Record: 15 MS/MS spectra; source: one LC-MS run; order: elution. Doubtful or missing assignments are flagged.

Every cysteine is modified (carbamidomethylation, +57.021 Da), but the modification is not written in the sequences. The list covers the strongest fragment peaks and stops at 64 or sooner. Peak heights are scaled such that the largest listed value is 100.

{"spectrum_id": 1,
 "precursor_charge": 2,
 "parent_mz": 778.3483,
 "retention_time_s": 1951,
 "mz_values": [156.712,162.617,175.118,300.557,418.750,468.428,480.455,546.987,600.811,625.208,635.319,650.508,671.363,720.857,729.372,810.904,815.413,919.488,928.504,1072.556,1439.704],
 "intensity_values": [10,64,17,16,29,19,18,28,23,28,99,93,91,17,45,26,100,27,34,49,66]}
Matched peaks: 175.118 [y1], 600.811 [y11 2+], 635.319 [y12-H3PO4 2+], 671.363 [y5], 815.413 [y7], 928.504 [y8], 1072.556 [y10]
Sequences that fit:
- STS[Phospho]QGSIGSPVYHR	0.80
- S[Phospho]TSQGSIGSPVYHR	0.10
Same sequence; the site is what is uncertain.

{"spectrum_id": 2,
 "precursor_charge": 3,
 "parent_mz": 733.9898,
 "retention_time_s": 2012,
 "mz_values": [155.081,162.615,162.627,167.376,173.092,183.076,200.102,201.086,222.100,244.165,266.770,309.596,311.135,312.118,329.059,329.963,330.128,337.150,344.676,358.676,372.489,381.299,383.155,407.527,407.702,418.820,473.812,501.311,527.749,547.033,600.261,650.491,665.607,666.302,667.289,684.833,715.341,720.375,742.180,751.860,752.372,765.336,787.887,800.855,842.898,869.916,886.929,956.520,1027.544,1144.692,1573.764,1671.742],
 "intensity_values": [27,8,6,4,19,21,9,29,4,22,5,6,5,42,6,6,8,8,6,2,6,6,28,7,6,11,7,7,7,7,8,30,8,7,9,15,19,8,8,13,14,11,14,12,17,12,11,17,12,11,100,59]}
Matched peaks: 173.092 [a2], 183.076 [b2-H2O], 200.102 [internal-AQ], 201.086 [b2], 244.165 [y2], 312.118 [b3-H2O], 330.128 [b3], 383.155 [b4-H2O], 501.311 [y4], 527.749 [y9 2+], 600.261 [b6], 751.860 [y14-H3PO4 2+], 765.336 [y13 2+], 800.855 [y14 2+], 886.929 [y17-H3PO4 2+], 956.520 [y9-H3PO4], 1027.544 [y10-H3PO4], 1573.764 [y15-H3PO4], 1671.742 [y15]
Sequences that fit:
- EAEAQAAM[Oxidation]EQASEGS[Phospho]LTRPK	0.50
- EAEAQAAM[Oxidation]EQAS[Phospho]EGSLTRPK	0.40
Same sequence; the site is what is uncertain.

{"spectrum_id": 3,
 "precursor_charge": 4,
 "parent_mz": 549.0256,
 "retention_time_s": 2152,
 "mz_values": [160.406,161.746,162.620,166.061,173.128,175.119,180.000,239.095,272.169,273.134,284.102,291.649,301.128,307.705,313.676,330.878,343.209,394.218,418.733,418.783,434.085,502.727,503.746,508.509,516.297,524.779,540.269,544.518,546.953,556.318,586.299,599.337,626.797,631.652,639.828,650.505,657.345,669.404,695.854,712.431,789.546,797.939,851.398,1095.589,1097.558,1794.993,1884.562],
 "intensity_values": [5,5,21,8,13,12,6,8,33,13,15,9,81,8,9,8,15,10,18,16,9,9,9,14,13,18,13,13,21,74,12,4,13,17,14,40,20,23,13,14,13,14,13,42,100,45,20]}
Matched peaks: 175.119 [y1], 272.169 [y2], 273.134 [a2], 301.128 [b2], 343.209 [y3], 544.518 [parent-H2O 4+], 556.318 [y5], 631.652 [y17 3+], 669.404 [y6], 695.854 [y12-H2O 2+], 797.939 [y15-H3PO4 2+], 1095.589 [y10-H3PO4], 1794.993 [y17-H3PO4]
Sequences that fit:
- YHSLGNISKS[Phospho]NDKINVAPR	0.45
- YHSLGNIS[Phospho]KSNDKINVAPR	0.40
- YHS[Phospho]LGNISKSNDKINVAPR	0.05
Same sequence; the site is what is uncertain.

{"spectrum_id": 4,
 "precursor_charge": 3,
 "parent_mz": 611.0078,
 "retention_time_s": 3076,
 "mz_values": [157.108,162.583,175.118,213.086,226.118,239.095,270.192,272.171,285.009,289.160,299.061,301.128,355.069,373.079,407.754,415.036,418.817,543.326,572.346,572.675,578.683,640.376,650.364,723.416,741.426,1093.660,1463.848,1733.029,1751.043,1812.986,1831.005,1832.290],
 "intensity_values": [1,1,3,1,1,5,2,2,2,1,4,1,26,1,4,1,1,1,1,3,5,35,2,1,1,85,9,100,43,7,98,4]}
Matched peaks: 157.108 [y1-H2O], 175.118 [y1], 270.192 [b2], 272.171 [y5 2+], 407.754 [b7 2+], 543.326 [y5], 640.376 [y6], 723.416 [y7-H3PO4], 1093.660 [b10-H3PO4], 1463.848 [y14-H3PO4], 1831.005 [parent]
Sequences that fit:
- RIPPPPRPVT[Phospho]PPLASR	0.90
Elemental formula: C80H136N25O22P
Monoisotopic mass: 1830.0029 Da
Backbone bonds with an ion: 5 of 15
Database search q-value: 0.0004
Residues the ladder does not order: R1-I2, P3-R7, P8-T10, P12-S15

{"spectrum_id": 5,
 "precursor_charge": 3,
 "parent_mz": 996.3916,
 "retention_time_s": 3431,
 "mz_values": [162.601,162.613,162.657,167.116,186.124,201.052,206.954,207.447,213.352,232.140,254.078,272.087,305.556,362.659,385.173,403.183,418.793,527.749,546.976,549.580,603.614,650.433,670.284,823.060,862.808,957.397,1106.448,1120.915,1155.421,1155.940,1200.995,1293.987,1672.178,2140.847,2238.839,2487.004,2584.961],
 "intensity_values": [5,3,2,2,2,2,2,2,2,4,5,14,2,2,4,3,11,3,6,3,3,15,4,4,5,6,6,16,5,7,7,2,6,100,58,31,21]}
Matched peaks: 186.124 [internal-KG], 232.140 [y2], 272.087 [b3-H2O], 385.173 [b4-H2O], 403.183 [b4], 1106.448 [y20-H3PO4 2+], 1155.421 [y20 2+], 2140.847 [y19-H3PO4], 2238.839 [y19], 2487.004 [y23-H3PO4], 2584.961 [y23]
Sequences that fit:
- DSSISSTAPMGSTES[Phospho]CNTTEEEDMKGR	0.15
- DSSISSTAPMGS[Phospho]TESCNTTEEEDMKGR	0.10
- DSSISSTAPMGSTESCNTT[Phospho]EEEDMKGR	0.10
- DSSISSTAPMGSTESCNT[Phospho]TEEEDMKGR	0.10
Same sequence; the site is what is uncertain.

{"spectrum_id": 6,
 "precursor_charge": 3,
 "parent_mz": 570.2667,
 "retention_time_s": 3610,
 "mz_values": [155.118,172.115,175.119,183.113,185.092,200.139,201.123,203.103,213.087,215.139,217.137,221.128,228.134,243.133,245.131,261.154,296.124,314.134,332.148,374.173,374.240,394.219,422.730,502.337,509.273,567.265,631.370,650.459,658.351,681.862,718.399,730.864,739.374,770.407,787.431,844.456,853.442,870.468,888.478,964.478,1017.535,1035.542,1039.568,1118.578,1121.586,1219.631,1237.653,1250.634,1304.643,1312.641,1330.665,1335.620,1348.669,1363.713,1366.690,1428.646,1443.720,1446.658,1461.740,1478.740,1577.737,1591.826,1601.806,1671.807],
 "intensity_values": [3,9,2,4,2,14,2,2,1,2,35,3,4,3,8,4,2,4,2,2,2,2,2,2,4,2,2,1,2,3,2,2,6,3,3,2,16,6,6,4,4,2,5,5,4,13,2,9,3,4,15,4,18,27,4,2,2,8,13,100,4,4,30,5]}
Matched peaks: 217.137 [a2], 245.131 [b2], 261.154 [y2], 374.173 [b3], 374.240 [y3], 394.219 [y7-H3PO4 2+], 502.337 [y4], 567.265 [y9 2+], 631.370 [y5], 718.399 [y6], 787.431 [y7-H3PO4], 888.478 [y8-H3PO4], 1035.542 [y9-H3PO4], 1237.653 [y11-H3PO4], 1335.620 [y11], 1366.690 [y12-H3PO4], 1446.658 [y12-H2O], 1577.737 [y13]
Sequences that fit:
- MLETTFTS[Phospho]SEKLNK	0.85
- MLETTFTSS[Phospho]EKLNK	0.10
Same sequence; the site is what is uncertain.
Elemental formula: C70H118N17O28PS
Monoisotopic mass: 1707.7791 Da
Backbone bonds with an ion: 9 of 13
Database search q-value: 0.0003
Residues the ladder does not order: F6-S8, N13-K14

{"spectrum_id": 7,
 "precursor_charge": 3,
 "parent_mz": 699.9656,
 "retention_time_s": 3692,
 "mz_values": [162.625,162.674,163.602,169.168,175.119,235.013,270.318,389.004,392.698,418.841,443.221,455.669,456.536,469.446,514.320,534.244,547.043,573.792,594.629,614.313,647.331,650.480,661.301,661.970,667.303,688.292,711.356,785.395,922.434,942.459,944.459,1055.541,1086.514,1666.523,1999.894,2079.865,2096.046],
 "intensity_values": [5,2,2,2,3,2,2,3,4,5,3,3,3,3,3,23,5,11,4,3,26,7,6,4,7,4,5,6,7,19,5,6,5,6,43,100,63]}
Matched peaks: 175.119 [y1], 392.698 [y7 2+], 443.221 [y8 2+], 534.244 [y5], 647.331 [y6], 667.303 [parent-H3PO4 3+], 942.459 [y9], 1055.541 [y10]
Sequences that fit:
- ERSS[Phospho]DDCIIGTHLGMGNR	0.50
- ERS[Phospho]SDDCIIGTHLGMGNR	0.40
Same sequence; the site is what is uncertain.

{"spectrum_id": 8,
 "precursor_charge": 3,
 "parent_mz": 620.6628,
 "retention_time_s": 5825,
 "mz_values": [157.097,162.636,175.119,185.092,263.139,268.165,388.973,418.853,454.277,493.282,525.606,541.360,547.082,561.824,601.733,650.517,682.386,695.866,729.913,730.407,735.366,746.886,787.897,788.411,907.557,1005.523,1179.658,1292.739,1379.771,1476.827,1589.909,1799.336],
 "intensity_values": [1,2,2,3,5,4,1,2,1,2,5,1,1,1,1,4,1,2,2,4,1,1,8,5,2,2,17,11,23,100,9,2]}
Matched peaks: 157.097 [internal-PS-CO], 175.119 [y1], 185.092 [internal-PS], 268.165 [b3-H2O], 454.277 [y8-H3PO4 2+], 525.606 [y14 3+], 541.360 [y4], 561.824 [y10-H3PO4 2+], 695.866 [y12 2+], 787.897 [y14 2+], 907.557 [y8-H3PO4], 1005.523 [y8], 1179.658 [y11-H3PO4], 1292.739 [y12-H3PO4], 1379.771 [y13-H3PO4], 1476.827 [y14-H3PO4], 1589.909 [y15-H3PO4]
Sequences that fit:
- ATLPSLGNTPSLS[Phospho]PIRR	0.80
- ATLPSLGNTPS[Phospho]LSPIRR	0.20
Same sequence; the site is what is uncertain.

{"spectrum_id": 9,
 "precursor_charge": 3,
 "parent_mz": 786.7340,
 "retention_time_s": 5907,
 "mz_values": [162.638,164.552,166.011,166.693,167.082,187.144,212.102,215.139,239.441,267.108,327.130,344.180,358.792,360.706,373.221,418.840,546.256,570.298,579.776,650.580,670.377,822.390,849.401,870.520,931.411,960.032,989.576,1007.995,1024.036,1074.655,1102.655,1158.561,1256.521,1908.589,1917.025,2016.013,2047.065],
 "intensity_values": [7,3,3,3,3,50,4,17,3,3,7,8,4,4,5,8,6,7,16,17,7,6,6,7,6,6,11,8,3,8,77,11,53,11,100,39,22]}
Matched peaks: 187.144 [a2], 212.102 [internal-PN], 215.139 [b2], 327.130 [internal-PND], 344.180 [b3], 373.221 [y3], 570.298 [y5-H3PO4], 579.776 [y10-H3PO4 2+], 989.576 [b9], 1007.995 [y17 2+], 1074.655 [a10], 1102.655 [b10], 1158.561 [y10-H3PO4], 1256.521 [y10], 1917.025 [y17-H3PO4]
Sequences that fit:
- TLEPVRPPVIPNDYVQS[Phospho]PTR	0.90
Elemental formula: C102H165N28O34P
Monoisotopic mass: 2357.1781 Da
Backbone bonds with an ion: 5 of 19
Residues the ladder does not order: T1-L2, P4-V9, P11-S17, P18-R20

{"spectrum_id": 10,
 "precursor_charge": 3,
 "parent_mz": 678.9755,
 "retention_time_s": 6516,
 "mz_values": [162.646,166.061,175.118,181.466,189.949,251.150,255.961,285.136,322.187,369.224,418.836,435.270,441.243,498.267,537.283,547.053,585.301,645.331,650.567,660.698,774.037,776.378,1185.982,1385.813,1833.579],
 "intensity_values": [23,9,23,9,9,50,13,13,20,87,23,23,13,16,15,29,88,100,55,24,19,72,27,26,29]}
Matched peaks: 175.118 [y1], 251.150 [b2], 322.187 [b3], 369.224 [y3], 435.270 [b4], 498.267 [y4], 645.331 [y5], 776.378 [y6]
Sequences that fit:
- LHALPQTMS[Phospho]AEMFEPPR	0.75
- LHALPQT[Phospho]MSAEMFEPPR	0.20
Same sequence; the site is what is uncertain.

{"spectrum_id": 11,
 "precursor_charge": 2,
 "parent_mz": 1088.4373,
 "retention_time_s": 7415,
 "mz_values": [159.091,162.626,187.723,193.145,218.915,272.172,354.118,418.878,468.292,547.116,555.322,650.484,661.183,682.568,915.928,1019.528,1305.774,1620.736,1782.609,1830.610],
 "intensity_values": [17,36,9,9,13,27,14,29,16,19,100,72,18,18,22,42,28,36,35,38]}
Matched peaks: 159.091 [imm(W)], 272.172 [y2], 468.292 [y4], 555.322 [y5], 1019.528 [y9]
Sequences that fit:
- NASWGS[Phospho]DDEDGPFYSPVPR	0.40
- NAS[Phospho]WGSDDEDGPFYSPVPR	0.20
Same sequence; the site is what is uncertain.

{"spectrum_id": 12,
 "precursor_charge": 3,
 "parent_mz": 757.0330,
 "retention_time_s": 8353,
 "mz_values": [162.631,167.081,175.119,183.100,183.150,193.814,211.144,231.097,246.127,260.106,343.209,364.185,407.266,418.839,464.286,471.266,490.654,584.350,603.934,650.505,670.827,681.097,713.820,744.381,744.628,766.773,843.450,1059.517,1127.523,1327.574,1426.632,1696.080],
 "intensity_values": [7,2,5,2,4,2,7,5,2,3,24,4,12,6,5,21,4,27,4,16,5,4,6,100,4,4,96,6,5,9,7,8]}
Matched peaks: 175.119 [y1], 183.150 [a2], 211.144 [b2], 260.106 [internal-VC], 343.209 [y3], 364.185 [y6-NH3 2+], 407.266 [b4], 464.286 [b5], 471.266 [y4], 584.350 [y5], 744.381 [y6], 843.450 [y7], 1327.574 [b12], 1426.632 [b13]
Sequences that fit:
- LPPVGPPS[Phospho]WDSNVVCIQPAR	0.50
- LPPVGPPSWDS[Phospho]NVVCIQPAR	0.50
Same sequence; the site is what is uncertain.

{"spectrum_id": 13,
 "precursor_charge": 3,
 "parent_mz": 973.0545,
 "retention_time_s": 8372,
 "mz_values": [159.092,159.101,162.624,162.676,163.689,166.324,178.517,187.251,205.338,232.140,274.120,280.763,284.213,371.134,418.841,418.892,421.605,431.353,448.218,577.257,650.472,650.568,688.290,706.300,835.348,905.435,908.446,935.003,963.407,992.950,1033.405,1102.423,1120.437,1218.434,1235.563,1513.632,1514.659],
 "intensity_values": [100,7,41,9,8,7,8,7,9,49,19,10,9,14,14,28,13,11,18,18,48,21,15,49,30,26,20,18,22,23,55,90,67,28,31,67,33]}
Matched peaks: 159.092 [imm(W)], 232.140 [y2], 274.120 [internal-SW], 371.134 [b3-H2O], 448.218 [y4], 577.257 [y5], 688.290 [y6-H2O], 706.300 [y6], 835.348 [y7], 963.407 [y16-H3PO4 2+], 1033.405 [y9-H3PO4], 1120.437 [y10-H3PO4], 1218.434 [y10], 1235.563 [b11], 1513.632 [b13]
Sequences that fit:
- DSWGSFVDKNVYDWSS[Phospho]EEEETDGR	0.90
Elemental formula: C122H170N31O51P
Monoisotopic mass: 2916.1400 Da
Backbone bonds with an ion: 8 of 23
Residues the ladder does not order: D1-V11, Y12-D13, S15-E17, T21-D22, G23-R24

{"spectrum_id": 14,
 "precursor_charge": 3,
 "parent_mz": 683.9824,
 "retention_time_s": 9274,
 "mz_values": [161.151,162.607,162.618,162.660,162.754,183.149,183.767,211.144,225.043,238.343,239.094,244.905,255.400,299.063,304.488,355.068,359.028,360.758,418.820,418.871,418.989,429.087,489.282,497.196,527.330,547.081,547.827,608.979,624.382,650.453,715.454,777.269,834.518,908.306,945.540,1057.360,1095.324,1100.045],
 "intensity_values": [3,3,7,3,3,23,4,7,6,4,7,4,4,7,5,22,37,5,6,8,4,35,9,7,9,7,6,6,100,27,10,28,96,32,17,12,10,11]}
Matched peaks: 183.149 [internal-PL-CO], 211.144 [internal-PL], 527.330 [y5], 624.382 [y6], 777.269 [b8-H3PO4], 834.518 [y8], 908.306 [b9-H3PO4]
Sequences that fit:
- DGYES[Phospho]DGAMPLPLPGPVVR	0.90
Elemental formula: C87H137N22O31PS
Monoisotopic mass: 2048.9278 Da
Backbone bonds with an ion: 3 of 18
Residues the ladder does not order: D1-L11, P12-L13, G15-R19

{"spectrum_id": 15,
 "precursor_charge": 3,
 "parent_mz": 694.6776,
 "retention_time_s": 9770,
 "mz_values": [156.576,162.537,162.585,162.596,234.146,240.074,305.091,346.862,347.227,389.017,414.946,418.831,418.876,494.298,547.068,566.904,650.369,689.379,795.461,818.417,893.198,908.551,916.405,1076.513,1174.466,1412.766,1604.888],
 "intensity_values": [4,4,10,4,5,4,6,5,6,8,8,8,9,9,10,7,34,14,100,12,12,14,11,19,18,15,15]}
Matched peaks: 234.146 [y2], 347.227 [y3], 494.298 [y4], 689.379 [b7-H3PO4], 795.461 [y7], 818.417 [b8-H3PO4], 908.551 [y8], 916.405 [b8], 1076.513 [b10-H3PO4], 1174.466 [b10]
Sequences that fit:
- LQAHGS[Phospho]LEEELTSLFLSK	0.90
Elemental formula: C89H145N22O33P
Monoisotopic mass: 2081.0082 Da
Backbone bonds with an ion: 6 of 17
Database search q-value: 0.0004
Residues the ladder does not order: L1-E8, T12-L14, S17-K18

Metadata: Sample: Carassius carassius. The study asks how protein phosphorylation in the brain and liver of the anoxia-tolerant crucian carp changes during anoxia and reoxygenation. Fish were kept 5 days in normoxia, 5 days in anoxia, or 5 days in anoxia followed by 1 day of reoxygenation, and phosphopeptides were quantified label-free. This deposit holds only brain runs. Sample details: material: brain; extract: phosphopeptides (TiO2 enrichment). Enzyme: trypsin. Instrument | Q Exactive.